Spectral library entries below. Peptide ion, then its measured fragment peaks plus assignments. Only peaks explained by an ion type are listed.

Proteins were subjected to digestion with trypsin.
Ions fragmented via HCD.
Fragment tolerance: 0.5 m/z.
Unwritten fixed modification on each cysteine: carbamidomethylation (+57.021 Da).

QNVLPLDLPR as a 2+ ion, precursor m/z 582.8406
(710.5,100%) [y(6)]
(922.7,30%) [y(8)]
(823.7,30%) [y(7)]
(175.1,27%) [y(1)]
(573.8,26%) [precursor-H2O²⁺]
(215.2,24%) [a(2)]
(325.2,23%) [b(3)-NH3]
(711.5,17%) [y(6) iso1]
(385.3,16%) [y(3)]
(500.2,13%) [y(4)]
(225.2,13%) [b(2)-H2O]
(437.3,12%) [b(4)-H2O]
(342.4,11%) [b(3)]
(243.2,11%) [b(2)]
Chance of being right: 99%

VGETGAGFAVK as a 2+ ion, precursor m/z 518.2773
(936.6,100%) [y(10)]
(649.5,69%) [y(7)]
(750.5,64%) [y(8)]
(157.1,49%) [b(2)]
(937.6,34%) [y(10) iso1]
(147.2,32%) [y(1)]
(129.1,31%) [a(2) or y(1)-H2O]
(879.7,28%) [y(9)]
(521.5,25%) [y(5)]
(317.3,23%) [y(3)]
(509.5,23%) [precursor-H2O²⁺]
(440.4,22%) [y(9)²⁺]
(751.6,21%) [y(8) iso1]
(246.2,20%) [y(2)]
(286.2,19%) [b(3)]
Chance of being right: 99%